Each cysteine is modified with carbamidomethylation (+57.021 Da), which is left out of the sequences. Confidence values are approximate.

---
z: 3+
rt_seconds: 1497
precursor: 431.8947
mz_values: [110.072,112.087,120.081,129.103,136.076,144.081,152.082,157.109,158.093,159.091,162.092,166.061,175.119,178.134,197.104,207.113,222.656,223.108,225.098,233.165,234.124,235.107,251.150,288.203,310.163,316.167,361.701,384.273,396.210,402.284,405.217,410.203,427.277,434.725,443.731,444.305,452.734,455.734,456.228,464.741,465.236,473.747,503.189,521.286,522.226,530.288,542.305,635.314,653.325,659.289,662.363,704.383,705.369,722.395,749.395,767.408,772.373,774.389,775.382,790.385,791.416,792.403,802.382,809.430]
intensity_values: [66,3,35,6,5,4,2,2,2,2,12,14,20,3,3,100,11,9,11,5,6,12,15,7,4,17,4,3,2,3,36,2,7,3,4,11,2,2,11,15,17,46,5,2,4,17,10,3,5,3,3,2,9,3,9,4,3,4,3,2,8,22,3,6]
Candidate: SFIHSYDRIR
How sure: 99%
Elemental formula: C58H88N18O16; Calculated monoisotopic mass: 1292.6626 Da; Mass error: -0.2 ppm; Observed mass: 1292.662 Da; Order not shown by the fragments: S1-F2, Y6-D7
Assigned peaks: y1 +R 175.119; y2 +I 288.203; y3 +R 444.305; y3²⁺ 222.656; y5 +YD 722.395; y5²⁺ 361.701; y6 +S 809.430; y6²⁺ 405.217; y7²⁺ +H 473.747; y7³⁺ 316.167; y8²⁺ +I 530.288; b2 +SF 235.107; y1-H2O 157.109; y1-NH3 158.093; y3-NH3 427.277; y4-NH3 542.305; y5-H2O 704.383; y5-NH3 705.369; y6-H2O 791.416; y6-NH3 792.403; y6-H2O²⁺ 396.210; y7-H2O²⁺ 464.741; y7-NH3²⁺ 465.236; y8-H2O²⁺ 521.286; b4-H2O²⁺ 234.124; a2 207.113; int HS-CO 197.104; int HS 225.098; int IH 251.150; int HSYD 503.189; imm. H 110.072; imm. R-NH3 112.087; imm. F 120.081; imm. Y 136.076

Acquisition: Experimental condition: run type: standard. Fragmentation was carried out by HCD. Material: synthetic peptides.